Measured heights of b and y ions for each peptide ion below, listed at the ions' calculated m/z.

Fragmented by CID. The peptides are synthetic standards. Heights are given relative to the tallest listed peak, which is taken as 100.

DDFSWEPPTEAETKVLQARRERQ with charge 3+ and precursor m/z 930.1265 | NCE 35
465.162 1 b4
692.910 1 y11++
744.422 1 y5
780.284 3 b6
792.950 3 y13++
857.471 2 y14++
907.995 1 y15++
956.522 6 y16++
987.460 1 b17++
1005.048 100 y17++
1069.569 18 y18++
1162.609 8 y19++
1206.125 4 y20++

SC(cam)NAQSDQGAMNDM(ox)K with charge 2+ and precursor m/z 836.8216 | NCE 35
248.070 8 b2
294.148 18 y2
362.113 6 b3
391.662 3 y7++
409.175 9 y3
433.150 30 b4
523.218 45 y4
561.209 25 b5
620.750 4 y11++
648.241 7 b6
654.259 58 y5
656.269 3 y12++
713.290 11 y13++
725.296 19 y6
763.268 29 b7
782.317 70 y7
793.306 2 y14++
891.326 15 b8
910.376 27 y8
948.348 10 b9
1019.385 27 b10
1025.403 45 y9
1112.435 100 y10
1150.425 28 b11
1240.493 27 y11
1264.468 13 b12
1311.530 26 y12
1379.495 21 b13
1425.573 11 y13
1526.530 6 b14